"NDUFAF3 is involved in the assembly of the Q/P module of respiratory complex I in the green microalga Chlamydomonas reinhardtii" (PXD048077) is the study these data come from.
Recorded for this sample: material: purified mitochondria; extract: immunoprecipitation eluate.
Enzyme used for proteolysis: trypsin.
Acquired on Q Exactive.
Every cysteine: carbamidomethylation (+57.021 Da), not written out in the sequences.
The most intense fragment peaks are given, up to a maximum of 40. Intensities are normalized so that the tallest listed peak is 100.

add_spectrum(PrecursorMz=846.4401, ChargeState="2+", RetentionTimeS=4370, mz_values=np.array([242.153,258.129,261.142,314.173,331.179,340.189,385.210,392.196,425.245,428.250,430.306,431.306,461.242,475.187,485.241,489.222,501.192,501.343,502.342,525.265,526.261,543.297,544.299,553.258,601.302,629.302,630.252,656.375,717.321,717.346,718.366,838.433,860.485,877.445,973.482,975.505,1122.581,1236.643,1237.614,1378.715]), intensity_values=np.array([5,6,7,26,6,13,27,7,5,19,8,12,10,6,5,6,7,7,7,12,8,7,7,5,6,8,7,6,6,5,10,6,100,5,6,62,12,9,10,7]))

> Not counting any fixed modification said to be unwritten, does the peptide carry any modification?
No, nothing to report.

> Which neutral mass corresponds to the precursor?
Computed: 1690.866 Da. Method: (m/z − 1.00728) × 2.

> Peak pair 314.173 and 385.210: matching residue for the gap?
The distance between the peaks is 71.037, which fits the residue mass of alanine (A), 71.037.

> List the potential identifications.
ALEAANFDPFDAGLLK
Estimated probability: 0.99
Runners-up: n/a

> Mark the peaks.
242.153 (int(AGL)) | 314.173 (b3) | 385.210 (b4) | 430.306 (y4) | 475.187 (int(DPFD)) | 501.343 (y5) | 553.258 (b6-NH3) | 601.302 (int(PFDAGL)) | 717.346 (b7) | 860.485 (y8) | 975.505 (y9) | 1122.581 (y10) | 1236.643 (y11) | 1378.715 (y13)

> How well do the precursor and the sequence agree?
Theoretical m/z = 846.4356, thus error = +5.3 ppm.

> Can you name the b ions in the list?
b3, b4 and b7.